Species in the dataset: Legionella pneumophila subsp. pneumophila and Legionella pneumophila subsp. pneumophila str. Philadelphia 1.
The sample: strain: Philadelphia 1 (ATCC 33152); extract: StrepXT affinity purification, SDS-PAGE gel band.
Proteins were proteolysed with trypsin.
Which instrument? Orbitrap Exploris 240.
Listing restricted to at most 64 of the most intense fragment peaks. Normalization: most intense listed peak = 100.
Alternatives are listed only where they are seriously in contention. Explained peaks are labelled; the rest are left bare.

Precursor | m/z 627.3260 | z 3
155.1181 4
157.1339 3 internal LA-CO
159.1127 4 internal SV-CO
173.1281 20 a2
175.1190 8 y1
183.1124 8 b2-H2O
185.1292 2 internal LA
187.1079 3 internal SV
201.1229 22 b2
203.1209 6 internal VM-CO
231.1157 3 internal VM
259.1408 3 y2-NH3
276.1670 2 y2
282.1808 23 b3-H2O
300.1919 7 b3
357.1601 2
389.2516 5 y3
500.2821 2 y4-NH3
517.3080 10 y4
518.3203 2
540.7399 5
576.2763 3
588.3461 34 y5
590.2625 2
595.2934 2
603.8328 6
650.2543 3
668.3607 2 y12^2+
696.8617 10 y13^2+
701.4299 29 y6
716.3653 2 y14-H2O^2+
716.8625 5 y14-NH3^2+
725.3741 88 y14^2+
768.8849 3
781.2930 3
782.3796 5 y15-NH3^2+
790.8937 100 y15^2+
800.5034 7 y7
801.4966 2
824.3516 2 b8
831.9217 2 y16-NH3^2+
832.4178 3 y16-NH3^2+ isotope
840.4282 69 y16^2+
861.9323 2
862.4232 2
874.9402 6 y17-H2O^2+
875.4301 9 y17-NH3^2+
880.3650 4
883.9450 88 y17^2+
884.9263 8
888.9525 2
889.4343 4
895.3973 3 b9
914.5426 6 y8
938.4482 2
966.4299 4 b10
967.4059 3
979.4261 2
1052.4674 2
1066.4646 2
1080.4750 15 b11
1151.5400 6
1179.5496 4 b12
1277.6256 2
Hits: {"ISVMGGEQAANVLAQITR with a sodium ion in place of a proton (+21.982 Da) (unlocalised)": "90%"}
Protein match: Propionyl CoA carboxylase beta subunit (lpg1827, Q5ZUH1)
Residues: 442-459